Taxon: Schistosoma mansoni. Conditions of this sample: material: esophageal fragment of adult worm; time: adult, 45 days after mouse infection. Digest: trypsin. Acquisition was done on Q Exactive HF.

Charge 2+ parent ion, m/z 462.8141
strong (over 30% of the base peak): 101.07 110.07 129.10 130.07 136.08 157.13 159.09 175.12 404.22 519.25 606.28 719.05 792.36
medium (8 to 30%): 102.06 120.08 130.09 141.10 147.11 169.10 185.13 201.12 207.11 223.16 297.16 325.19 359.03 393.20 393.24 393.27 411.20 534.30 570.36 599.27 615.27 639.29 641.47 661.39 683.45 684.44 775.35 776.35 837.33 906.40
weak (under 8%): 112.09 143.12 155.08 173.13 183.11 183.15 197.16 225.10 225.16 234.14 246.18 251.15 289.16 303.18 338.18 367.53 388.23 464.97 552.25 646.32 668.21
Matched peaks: 147.11 [y1], 246.18 [y2], 570.36 [y5], 683.45 [y6], 129.10 [y1-H2O], 130.09 [y1-NH3], 225.16 [b2-NH3]
First choice: KIIPNIVK
Estimated confidence: 90%
Formula: C44H81N11O10
Calculated monoisotopic mass: 923.6168 Da
Cleavages seen: 4 of 7
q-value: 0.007
Measured neutral mass: 923.614 Da
Residues the ladder does not order: K1-I2, P4-I6
Probably mixed in: AIPAQNWSDTQR/3 at m/z 462.90, with 175.12 [y1], 185.13 [b2], 303.18 [y2], 404.22 [y3], 519.25 [y4], 606.28 [y5], 792.36 [y6], 906.40 [y7]